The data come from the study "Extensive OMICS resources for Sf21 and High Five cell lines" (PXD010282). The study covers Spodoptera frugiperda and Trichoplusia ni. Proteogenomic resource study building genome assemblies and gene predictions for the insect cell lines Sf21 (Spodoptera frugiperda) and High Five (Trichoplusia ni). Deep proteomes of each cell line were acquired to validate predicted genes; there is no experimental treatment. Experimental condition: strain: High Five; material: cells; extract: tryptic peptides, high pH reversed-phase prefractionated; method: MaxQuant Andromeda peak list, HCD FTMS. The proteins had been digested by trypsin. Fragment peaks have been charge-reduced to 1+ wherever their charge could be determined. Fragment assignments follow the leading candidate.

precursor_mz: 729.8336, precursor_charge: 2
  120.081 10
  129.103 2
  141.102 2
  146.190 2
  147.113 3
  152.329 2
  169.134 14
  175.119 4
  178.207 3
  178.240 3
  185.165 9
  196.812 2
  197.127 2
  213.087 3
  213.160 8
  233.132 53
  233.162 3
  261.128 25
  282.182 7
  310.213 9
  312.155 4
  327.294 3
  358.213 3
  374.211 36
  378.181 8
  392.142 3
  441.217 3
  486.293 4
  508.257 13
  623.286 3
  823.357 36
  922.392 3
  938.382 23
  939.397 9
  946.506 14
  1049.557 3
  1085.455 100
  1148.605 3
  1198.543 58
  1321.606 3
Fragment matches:
175.119 → y(1) +R
508.257 → y(4) +MTT
623.286 → y(5) +D
823.357 → y(7) +AE
938.382 → y(8) +D
1085.455 → y(9) +F
1198.543 → y(10) +I
261.128 → b(2) +M[+15.9949]L
374.211 → b(3) +I
197.127 → b(2)-CH4SO
310.213 → b(3)-CH4SO
233.132 → a(2)
120.081 → imm F
Match: M[+15.9949]LIFDAEDMTTR 0.99
Mods: oxidation on M1; Formula: C61H99N15O22S2; Bonds covered: 7 of 11; Measured neutral mass: 1457.653 Da